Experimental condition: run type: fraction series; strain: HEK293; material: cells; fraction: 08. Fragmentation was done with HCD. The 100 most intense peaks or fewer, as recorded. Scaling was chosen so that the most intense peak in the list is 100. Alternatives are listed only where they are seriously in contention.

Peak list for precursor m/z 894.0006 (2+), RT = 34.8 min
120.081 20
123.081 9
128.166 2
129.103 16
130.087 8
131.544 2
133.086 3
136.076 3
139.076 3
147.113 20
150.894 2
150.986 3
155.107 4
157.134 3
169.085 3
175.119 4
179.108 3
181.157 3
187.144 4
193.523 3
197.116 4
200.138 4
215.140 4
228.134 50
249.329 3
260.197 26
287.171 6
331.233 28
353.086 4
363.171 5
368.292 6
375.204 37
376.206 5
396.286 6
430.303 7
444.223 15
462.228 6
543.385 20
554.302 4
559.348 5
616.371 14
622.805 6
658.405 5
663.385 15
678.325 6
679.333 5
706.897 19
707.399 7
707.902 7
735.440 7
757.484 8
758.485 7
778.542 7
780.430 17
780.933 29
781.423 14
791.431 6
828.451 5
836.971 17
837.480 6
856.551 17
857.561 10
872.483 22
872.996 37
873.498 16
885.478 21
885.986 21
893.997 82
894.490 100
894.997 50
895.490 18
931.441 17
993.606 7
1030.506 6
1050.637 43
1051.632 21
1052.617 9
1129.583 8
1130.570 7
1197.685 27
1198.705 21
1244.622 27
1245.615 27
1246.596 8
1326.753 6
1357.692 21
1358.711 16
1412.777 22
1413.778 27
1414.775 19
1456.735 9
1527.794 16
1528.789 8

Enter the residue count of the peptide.
16 residues.

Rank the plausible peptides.
[Carbamyl]-ALFSQFGHVVDIVALK
How sure: 99%

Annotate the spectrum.
120.081 -> imm F; 129.103 -> y1-H2O; 130.087 -> y1-NH3; 147.113 -> y1; 200.138 -> a2; 228.134 -> b2; 260.197 -> y2; 331.233 -> y3; 375.204 -> b3; 376.206 -> b3 isotope; 430.303 -> y4; 444.223 -> b4-H2O; 462.228 -> b4; 543.385 -> y5; 622.805 -> b11^2; 658.405 -> y6; 663.385 -> y12^2; 706.897 -> y13^2; 707.399 -> y13^2 isotope; 707.902 -> y13^2 2nd isotope; 757.484 -> y7; 758.485 -> y7 isotope; 780.430 -> y14^2; 780.933 -> y14^2 isotope; 828.451 -> y15-NH3^2; 836.971 -> y15^2; 856.551 -> y8; 857.561 -> y8 isotope; 885.478 -> precursor-NH3^2; 885.986 -> precursor-NH3^2 isotope; 893.997 -> precursor^2; 894.490 -> precursor^2 isotope; 894.997 -> precursor^2 2nd isotope; 931.441 -> b8; 993.606 -> y9; 1030.506 -> b9; 1050.637 -> y10; 1051.632 -> y10 isotope; 1129.583 -> b10; 1197.685 -> y11; 1244.622 -> b11; 1245.615 -> b11 isotope; 1357.692 -> b12; 1412.777 -> y13; 1413.778 -> y13 isotope; 1414.775 -> y13 2nd isotope; 1456.735 -> b13; 1527.794 -> b14; 1528.789 -> b14 isotope